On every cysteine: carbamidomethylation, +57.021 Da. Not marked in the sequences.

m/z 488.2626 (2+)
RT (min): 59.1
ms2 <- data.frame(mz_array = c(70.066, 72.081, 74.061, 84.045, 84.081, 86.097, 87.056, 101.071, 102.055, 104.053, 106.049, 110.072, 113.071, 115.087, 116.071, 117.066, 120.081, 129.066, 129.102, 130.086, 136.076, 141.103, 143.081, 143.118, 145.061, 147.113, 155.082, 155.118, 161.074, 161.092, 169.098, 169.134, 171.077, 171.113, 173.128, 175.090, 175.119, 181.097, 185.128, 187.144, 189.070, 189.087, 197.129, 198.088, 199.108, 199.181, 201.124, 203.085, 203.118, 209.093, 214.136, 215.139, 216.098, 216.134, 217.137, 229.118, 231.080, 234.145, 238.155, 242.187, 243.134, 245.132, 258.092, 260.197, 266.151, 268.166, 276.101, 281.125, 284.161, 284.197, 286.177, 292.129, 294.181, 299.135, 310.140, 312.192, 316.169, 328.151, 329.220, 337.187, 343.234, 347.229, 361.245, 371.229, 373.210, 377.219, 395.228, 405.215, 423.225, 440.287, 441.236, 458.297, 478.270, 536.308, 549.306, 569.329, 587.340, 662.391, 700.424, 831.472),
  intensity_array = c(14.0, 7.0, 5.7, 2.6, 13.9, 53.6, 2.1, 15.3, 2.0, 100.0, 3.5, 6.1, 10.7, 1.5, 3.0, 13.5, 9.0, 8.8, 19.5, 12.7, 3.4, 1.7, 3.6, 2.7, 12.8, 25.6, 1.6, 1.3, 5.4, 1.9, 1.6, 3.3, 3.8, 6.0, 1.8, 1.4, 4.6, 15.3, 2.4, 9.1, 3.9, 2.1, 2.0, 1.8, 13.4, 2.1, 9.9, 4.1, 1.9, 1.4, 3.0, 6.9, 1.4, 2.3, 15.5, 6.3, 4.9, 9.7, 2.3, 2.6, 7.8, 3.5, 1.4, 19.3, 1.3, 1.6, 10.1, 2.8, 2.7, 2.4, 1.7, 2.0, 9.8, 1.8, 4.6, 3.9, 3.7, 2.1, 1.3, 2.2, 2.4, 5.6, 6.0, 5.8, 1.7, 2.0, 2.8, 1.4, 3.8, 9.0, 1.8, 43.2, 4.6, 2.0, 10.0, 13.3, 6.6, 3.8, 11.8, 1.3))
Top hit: SGMLEPTIK
Reliability: 99%
Modifications: none; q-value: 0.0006; Protein: 2,3-bisphosphoglycerate-independent phosphoglycerate mutase (gpmI, P64269); Protein positions: 402-410
Assignments:
70.066  immonium P
74.061  immonium T
84.045  immonium E-H2O
84.081  immonium K-NH3
86.097  immonium L/I
102.055  immonium E
104.053  immonium M
117.066  a2
129.102  y1-H2O
130.086  y1-NH3
145.061  b2
147.113  y1
161.074  internal GM-CO
171.113  internal PT-CO
181.097  internal PT-H2O
187.144  internal TI-CO
189.070  internal GM
197.129  internal TI-H2O
199.108  internal PT
215.139  internal TI
217.137  internal ML-CO
242.187  y2-H2O
243.134  internal LE
245.132  internal ML
258.092  b3-H2O
260.197  y2
276.101  b3
294.181  internal PTI-H2O
310.140  internal EPT-H2O
312.192  internal PTI
328.151  internal EPT
343.234  y3-H2O
361.245  y3
440.287  y4-H2O
441.236  internal LEPT
458.297  y4
569.329  y5-H2O
587.340  y5
700.424  y6
831.472  y7

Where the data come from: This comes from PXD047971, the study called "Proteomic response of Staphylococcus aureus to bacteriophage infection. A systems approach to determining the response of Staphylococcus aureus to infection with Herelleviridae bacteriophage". Sample: Staphylococcus aureus. Sample conditions: strain: SA191REV (sequence type 239); material: cells; medium: LB. Protein cleavage by trypsin. The measurements were made on Q Exactive HF.